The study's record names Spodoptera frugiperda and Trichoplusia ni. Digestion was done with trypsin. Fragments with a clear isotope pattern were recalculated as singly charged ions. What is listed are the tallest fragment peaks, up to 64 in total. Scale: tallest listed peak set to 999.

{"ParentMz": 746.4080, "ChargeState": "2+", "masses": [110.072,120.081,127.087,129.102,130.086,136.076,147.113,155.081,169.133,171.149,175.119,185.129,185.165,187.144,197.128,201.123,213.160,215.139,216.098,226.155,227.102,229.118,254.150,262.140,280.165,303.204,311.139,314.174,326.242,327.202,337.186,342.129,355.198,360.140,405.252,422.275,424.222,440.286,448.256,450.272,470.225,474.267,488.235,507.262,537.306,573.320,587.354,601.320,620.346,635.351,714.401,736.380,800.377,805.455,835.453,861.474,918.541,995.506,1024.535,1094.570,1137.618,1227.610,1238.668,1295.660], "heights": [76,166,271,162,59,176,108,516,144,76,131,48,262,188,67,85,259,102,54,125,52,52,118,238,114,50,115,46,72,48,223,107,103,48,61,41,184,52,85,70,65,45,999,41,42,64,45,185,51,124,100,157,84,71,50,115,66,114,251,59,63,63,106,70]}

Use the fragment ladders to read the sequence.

Taking the precursor at m/z 746.4080 with its charge of 2+, we get a neutral mass of 1490.801 Da.

y ladder, starting at 19.018 for water plus a proton, read from the C-terminus:
y1 147.113: +128.095 = K
y2 262.140: +115.027 = D
y4 488.235: +226.095 = a gap (could be E + P, in either order)
y5 601.320: +113.085 = L/I
y6 714.401: +113.081 = L/I
y7 861.474: +147.073 = F
y8 1024.535: +163.061 = Y
y9 1137.618: +113.083 = L/I
y10 1238.668: +101.050 = T
MH+ minus the last y ion: 253.14 = a gap (could be P + R, in either order)

b ladder, read from the N-terminal end, beginning with a proton (1.007):
b2 155.081: +154.074 = a gap (could be G + P, in either order)
b3 254.150: +99.069 = V
b4 355.198: +101.048 = T

That gives [gap 154.074]VTLYFLL[gap 226.095]DK; these steps do not settle the rest. Any L could be I.

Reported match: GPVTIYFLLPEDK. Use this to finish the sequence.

The gap of 154.074 is GP, calculated 154.074.
The gap of 226.095 is PE, calculated 226.095.
Whole peptide: calculated 1490.802 Da, measured 1490.801.

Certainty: very high, 99%
Interpreted peaks:
- immonium F, 120.081
- a2, 127.087
- y1-H2O, 129.102
- y1-NH3, 130.086
- immonium Y, 136.076
- y1, 147.113
- b2, 155.081
- int. PV-CO, 169.133
- int. TI-CO, 187.144
- int. PV, 197.128
- int. VT, 201.123
- int. TI, 215.139
- a3, 226.155
- int. PE, 227.102
- b3, 254.150
- y2, 262.140
- int. YF, 311.139
- a4, 327.202
- b4-H2O, 337.186
- int. PED, 342.129
- b4, 355.198
- int. IYF, 424.222
- b5-H2O, 450.272
- y4-H2O, 470.225
- y4, 488.235
- int. IYFL, 537.306
- y5, 601.320
- y6, 714.401
- y7, 861.474
- y8, 1024.535
- y9, 1137.618
- y10, 1238.668